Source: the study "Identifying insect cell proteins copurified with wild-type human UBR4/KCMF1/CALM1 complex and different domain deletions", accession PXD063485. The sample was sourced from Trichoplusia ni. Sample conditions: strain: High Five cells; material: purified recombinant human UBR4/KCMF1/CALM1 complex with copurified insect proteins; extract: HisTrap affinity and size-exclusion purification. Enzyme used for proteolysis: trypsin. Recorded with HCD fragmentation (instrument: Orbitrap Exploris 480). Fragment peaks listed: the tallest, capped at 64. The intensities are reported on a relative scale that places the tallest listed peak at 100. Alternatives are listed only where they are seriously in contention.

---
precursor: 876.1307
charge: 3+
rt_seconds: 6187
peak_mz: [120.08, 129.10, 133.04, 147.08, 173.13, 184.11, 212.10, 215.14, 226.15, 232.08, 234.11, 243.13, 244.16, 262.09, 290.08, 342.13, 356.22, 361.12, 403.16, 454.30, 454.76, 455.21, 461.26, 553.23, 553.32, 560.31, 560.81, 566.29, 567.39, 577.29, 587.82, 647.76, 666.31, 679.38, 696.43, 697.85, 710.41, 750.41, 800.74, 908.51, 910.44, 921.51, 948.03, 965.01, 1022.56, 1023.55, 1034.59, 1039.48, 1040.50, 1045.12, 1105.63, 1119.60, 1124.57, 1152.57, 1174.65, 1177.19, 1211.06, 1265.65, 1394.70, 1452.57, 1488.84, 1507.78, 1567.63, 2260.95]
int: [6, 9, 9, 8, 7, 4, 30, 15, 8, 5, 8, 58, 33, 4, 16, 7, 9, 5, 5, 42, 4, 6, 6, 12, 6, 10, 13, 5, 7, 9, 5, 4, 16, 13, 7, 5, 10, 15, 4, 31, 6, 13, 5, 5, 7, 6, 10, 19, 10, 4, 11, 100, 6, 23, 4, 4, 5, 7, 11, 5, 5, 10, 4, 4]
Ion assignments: y2 +PK 244.16; y4 +PL 454.30; y5 +I 567.39; y6 +E 696.43; y8 +PD 908.51; y8++ 454.76; y9 +N 1022.56; y10 +P 1119.60; y10++ 560.31; b2 +IE 243.13; b3 +L 356.22; b6 +PKE 710.41; b8 +PN 921.51; b8++ 461.26; b9 +I 1034.59; b10 +A 1105.63; b10++ 553.32; b11 +C(+57.02) 1265.65; b12 +E 1394.70; b12++ 697.85; b13 +I 1507.78; y1-H2O 129.10; y2-H2O 226.15; a2 215.14; int PN-CO 184.11; int PN 212.10; int AC(+57.02) 232.08; int C(+57.02)E-CO 262.09; int C(+57.02)E 290.08; int PDE 342.13; int AC(+57.02)E 361.12; int C(+57.02)EI 403.16; int PDEI 455.21; int PNPDE 553.23; int PNPDEI 666.31; int PKEPNI 679.38; immonium C(cam) 133.04; y10++ isotope 560.81
Ranking:
* IELPKEPNIAC(+57.02)EIPNPDEIPLPK: 99%
Elemental formula: C118H192N28O37S
Error: -0.8 ppm
Explained intensity: 75%
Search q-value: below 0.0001
Protein: Biorientation of chromosomes in cell division protein 1-like 1 isoform X1 (LOC113494958, A0A7E5VM79)
Neutral mass: 2625.370 Da